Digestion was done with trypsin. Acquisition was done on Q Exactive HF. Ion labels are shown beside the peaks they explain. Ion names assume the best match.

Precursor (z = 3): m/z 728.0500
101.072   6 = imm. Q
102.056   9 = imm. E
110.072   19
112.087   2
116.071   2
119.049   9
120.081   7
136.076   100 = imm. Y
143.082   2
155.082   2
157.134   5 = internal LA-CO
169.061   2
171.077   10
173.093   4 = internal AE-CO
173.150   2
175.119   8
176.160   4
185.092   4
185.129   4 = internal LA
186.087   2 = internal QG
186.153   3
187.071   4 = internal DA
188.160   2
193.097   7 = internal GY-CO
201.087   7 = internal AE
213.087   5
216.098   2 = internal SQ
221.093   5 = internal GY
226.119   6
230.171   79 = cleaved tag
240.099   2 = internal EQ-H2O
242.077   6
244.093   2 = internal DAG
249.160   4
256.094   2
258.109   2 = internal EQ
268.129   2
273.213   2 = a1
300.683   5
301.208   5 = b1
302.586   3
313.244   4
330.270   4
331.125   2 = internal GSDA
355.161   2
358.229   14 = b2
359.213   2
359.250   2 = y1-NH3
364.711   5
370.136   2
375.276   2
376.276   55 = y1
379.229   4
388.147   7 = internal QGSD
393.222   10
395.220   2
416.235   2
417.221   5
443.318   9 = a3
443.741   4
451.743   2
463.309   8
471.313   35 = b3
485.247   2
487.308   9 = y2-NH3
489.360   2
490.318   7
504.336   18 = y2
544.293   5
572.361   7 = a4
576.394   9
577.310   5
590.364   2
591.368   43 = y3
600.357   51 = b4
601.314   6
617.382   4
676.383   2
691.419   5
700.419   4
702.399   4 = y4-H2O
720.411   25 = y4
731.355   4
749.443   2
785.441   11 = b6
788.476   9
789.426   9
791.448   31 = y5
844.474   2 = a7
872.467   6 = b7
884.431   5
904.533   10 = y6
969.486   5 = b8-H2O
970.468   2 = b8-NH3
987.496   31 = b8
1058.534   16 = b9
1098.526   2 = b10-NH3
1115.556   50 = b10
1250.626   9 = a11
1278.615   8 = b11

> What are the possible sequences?
(+229.16)-AGLEQGSDAGYLAESQK(+229.16)
Chance of being right: 0.90

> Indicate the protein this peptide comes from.
Trifunctional enzyme subunit alpha, mitochondrial (Hadha, Q8BMS1), residues 310 to 326.